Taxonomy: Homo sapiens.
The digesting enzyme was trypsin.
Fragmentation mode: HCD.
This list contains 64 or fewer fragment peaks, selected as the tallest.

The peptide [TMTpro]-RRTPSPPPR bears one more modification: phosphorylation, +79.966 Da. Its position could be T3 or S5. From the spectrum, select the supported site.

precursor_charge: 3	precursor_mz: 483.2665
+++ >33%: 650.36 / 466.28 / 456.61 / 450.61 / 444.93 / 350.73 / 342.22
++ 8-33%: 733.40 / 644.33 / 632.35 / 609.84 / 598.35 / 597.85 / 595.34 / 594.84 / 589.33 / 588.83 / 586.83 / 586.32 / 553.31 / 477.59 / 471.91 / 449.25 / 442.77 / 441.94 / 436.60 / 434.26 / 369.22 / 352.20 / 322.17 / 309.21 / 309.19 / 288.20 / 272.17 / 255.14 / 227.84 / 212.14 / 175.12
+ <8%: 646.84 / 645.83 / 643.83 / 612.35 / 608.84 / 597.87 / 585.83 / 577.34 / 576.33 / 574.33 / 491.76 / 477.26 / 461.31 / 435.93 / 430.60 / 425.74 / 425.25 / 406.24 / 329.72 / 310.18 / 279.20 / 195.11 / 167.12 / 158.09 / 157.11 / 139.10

T3 is the site: [TMTpro]-RRT[Phospho]PSPPPR. Evidence: y5 at 553.31 and y6 at 650.36. Fits T3. Does not fit S5.

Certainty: confident
Fragment matches: 450.61: precursor-98^3+, 650.36: y6, 466.28: y4, 350.73: b3-98^2+, 175.12: y1, 449.25: y4-17, 352.20: y3-17, 442.77: b5-98^2+, 369.22: y3, 255.14: y2-17, 733.40: y7-98, 477.59: precursor-17^3+, 309.21: b2^2+, 632.35: y6-18, 272.17: y2, 553.31: y5, 491.76: b5^2+, 461.31: b1, 477.26: precursor-18^3+, 195.11: PP internal, 158.09: y1-17, 167.12: PP-28 internal, 157.11: y1-18